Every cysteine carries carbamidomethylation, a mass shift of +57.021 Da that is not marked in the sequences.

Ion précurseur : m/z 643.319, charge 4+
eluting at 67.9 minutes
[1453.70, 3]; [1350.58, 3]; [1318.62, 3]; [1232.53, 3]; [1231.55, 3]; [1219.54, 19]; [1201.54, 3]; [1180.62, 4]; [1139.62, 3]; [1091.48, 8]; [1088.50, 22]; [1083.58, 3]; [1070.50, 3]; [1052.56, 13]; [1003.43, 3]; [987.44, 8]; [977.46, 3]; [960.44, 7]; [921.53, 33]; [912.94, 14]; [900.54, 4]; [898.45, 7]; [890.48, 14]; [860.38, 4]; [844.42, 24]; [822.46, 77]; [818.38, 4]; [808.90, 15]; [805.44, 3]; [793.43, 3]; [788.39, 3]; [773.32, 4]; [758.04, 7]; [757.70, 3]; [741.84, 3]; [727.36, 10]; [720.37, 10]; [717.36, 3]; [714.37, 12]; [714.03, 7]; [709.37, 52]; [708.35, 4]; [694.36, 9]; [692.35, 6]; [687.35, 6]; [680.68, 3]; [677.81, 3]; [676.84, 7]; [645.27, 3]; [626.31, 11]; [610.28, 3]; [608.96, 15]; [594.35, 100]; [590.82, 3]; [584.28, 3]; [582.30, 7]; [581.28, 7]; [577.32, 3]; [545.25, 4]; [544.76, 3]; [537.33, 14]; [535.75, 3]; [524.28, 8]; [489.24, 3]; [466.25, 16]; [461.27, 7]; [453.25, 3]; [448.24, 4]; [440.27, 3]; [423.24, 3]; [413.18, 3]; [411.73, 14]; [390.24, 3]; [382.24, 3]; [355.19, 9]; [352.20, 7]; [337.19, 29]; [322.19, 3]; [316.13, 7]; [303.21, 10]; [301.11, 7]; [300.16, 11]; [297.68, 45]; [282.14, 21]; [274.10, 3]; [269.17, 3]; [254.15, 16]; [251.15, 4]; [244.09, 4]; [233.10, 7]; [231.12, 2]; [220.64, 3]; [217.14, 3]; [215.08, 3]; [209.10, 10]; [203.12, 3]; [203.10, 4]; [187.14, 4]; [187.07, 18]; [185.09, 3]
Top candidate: EGLMTTIHAYTGDQMVLDGPHRK
Match confidence: 0.99
Mods: none
Chemical formula: C110H176N32O35S2
Monoisotopic mass: 2569.2417 Da
Share of listed intensity explained: 68%
Backbone bonds with an ion: 17 of 22
Protein: Glyceraldehyde-3-phosphate dehydrogenase (gapC, Q8DVV3)
Protein positions: 173-195
Measured neutral mass: 2569.247 Da
Order not shown by the fragments: E1-G2, T5-I7, G12-D13, R22-K23
Fragment ions: 303.21 [y2]; 440.27 [y3]; 220.64 [y3(2+)]; 537.33 [y4]; 269.17 [y4(2+)]; 594.35 [y5]; 297.68 [y5(2+)]; 709.37 [y6]; 355.19 [y6(2+)]; 822.46 [y7]; 411.73 [y7(2+)]; 921.53 [y8]; 461.27 [y8(2+)]; 1052.56 [y9]; 1180.62 [y10]; 590.82 [y10(2+)]; 676.84 [y12(2+)]; 727.36 [y13(2+)]; 808.90 [y14(2+)]; 844.42 [y15(2+)]; 912.94 [y16(2+)]; 608.96 [y16(3+)]; 714.03 [y19(3+)]; 757.70 [y20(3+)]; 187.07 [b2]; 300.16 [b3]; 577.32 [y5-NH3]; 692.35 [y6-NH3]; 582.30 [y10-NH3(2+)]; 282.14 [b3-H2O]; 413.18 [b4-H2O]; 185.09 [internal TT-H2O]; 203.10 [internal TT]; 203.12 [internal MV-CO]; 209.10 [internal HA]; 215.08 [internal MT-H2O]; 231.12 [internal MV]; 233.10 [internal MT]; 244.09 [internal DQ]; 251.15 [internal IH]; 274.10 [internal TGD]; 301.11 [internal GDQ]; 322.19 [internal IHA]; 352.20 [internal TIH]; 423.24 [internal TIHA]; 448.24 [internal GPHR]; 453.25 [internal TTIH]; 714.37 [y19(3+)+i]; 758.04 [y20(3+)+i]

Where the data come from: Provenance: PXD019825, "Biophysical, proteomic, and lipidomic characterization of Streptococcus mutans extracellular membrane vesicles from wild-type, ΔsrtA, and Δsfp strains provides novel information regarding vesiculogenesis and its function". The sample derives from Streptococcus mutans serotype C. The sample was digested using trypsin. MS instrument: Q Exactive HF.